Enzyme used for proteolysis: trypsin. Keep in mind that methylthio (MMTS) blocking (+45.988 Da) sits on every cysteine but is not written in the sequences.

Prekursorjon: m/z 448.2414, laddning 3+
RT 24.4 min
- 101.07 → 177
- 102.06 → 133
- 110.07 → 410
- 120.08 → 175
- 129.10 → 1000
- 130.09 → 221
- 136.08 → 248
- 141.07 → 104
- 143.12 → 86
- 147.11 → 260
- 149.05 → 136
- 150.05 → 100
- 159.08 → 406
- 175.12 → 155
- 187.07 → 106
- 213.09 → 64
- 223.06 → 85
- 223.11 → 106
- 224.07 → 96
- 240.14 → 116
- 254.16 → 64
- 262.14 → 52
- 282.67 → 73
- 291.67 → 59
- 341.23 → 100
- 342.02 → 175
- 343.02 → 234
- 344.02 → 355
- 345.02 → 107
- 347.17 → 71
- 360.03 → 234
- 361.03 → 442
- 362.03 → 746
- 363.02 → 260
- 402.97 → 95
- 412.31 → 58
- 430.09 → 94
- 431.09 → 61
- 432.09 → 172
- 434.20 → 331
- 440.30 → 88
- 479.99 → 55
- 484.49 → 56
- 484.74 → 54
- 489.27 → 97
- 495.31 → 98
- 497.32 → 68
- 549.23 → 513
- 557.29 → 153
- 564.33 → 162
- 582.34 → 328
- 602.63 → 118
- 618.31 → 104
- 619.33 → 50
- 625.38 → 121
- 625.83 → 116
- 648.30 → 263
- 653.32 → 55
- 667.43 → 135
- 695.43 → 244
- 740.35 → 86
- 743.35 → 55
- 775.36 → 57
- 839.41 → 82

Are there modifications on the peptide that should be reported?
No modification to report.

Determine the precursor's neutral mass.
1341.702 Da, where the mass equals 3 times (m/z − 1.00728).

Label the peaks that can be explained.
{"y1": 175.12, "y3": 347.17, "y4": 434.20, "y5": 549.23, "y6": 648.30, "b2": 254.16, "b4": 495.31, "b5": 582.34, "b5^2+": 291.67, "b6": 695.43, "b5-H2O": 564.33, "b5-H2O^2+": 282.67, "a6": 667.43, "immonium Q": 101.07}

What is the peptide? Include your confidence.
{"RPLQSLVDSGDR": "high, 99%"}
Another precursor seems to contribute: RALVGQVEINDK (3+), giving y1 147.11, y2 262.14, b3 341.23, b4 440.30, y4 489.27, b5 497.32, y5 618.31